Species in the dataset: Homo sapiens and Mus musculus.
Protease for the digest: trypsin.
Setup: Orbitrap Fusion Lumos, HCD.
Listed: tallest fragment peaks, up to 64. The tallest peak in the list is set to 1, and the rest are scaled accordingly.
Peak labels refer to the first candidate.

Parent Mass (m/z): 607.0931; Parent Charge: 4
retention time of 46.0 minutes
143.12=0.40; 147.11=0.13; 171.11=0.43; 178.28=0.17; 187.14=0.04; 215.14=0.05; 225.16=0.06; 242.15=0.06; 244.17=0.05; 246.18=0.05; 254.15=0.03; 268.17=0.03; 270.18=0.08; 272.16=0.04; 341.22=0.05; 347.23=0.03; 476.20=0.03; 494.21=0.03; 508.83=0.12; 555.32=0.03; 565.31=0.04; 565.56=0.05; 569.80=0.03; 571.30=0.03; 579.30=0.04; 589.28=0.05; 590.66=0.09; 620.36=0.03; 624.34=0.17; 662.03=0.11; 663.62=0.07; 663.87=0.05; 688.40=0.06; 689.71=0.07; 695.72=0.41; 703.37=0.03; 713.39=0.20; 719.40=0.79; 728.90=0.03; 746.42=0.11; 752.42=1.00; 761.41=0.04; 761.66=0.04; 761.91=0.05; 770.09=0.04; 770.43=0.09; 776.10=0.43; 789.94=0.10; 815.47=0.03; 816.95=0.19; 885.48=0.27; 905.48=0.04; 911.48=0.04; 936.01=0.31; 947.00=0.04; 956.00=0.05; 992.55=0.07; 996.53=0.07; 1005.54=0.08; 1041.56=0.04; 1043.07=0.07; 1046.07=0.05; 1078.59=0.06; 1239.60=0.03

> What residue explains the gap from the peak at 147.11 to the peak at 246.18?
Difference 99.07, in line with valine (V) (residue mass 99.07).

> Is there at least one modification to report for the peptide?
The answer is no.

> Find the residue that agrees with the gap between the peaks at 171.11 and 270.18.
The distance between the peaks is 99.07, which fits the residue mass of valine (V), 99.07.

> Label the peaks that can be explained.
ion	m/z
y1 +K	147.11
y2 +V	246.18
y3 +T	347.23
y9++	508.83
y12++ +MID	688.40
y14++ +EQ	816.95
y15++ +H	885.48
y15+++	590.66
y16++ +T	936.01
y16+++	624.34
y17++ +L	992.55
y17+++	662.03
y18++ +T	1043.07
y18+++	695.72
y19++ +A	1078.59
y19+++	719.40
y21+++ +AV	776.10
b2 +VA	171.11
b3 +V	270.18
b4 +A	341.22
b14++	761.91
y4-NH3++	215.14
a2	143.12
AVA internal	242.15
VAT-H2O internal	254.15
VAT internal	272.16

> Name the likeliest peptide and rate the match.
VAVATLTHEQMIDLLRTSVTVK
Confidence in the match: 0.99

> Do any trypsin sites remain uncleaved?
No cut occurred after R16, so the count is 1.

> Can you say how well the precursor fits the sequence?
Compared with the calculated m/z (607.0925), the error amounts to +0.9 ppm.

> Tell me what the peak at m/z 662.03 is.
That peak, m/z 662.03, is y17+++: the last 17 residues (LTHEQMIDLLRTSVTVK), charge 3+.